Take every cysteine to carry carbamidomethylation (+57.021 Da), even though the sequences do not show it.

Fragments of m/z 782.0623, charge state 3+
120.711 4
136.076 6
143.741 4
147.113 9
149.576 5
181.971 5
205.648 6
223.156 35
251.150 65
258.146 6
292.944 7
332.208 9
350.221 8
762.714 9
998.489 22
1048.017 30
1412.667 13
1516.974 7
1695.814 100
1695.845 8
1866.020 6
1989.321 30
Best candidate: HLVLADPWGFTERPTNAYEK - probable
Modifications: none
Formula: C108H158N28O31
Error: +0.1 ppm
Share of listed intensity explained: 64%
Backbone bonds with an ion: 5 of 19
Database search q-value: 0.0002
Protein match: 1-acylglycerol-3-phosphate O-acyltransferase ABHD5 (LOC113503193, A0A7E5WKH5)
Protein positions: 206-225
Neutral mass: 2343.165 Da
Assigned peaks: 1695.81 y14; 251.15 b2; 223.16 a2; 1412.67 y12; 332.21 b3-H2O; 147.11 y1; 350.22 b3; 258.15 y2-H2O; 136.08 immonium Y

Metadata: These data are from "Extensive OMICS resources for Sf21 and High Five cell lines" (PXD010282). The study covers Spodoptera frugiperda and Trichoplusia ni. Experimental condition: strain: High Five; material: cells; extract: tryptic peptides, high pH reversed-phase prefractionated; method: MaxQuant Andromeda peak list, HCD FTMS. enzyme=trypsin. Fragments with a clear isotope pattern were recalculated as singly charged ions.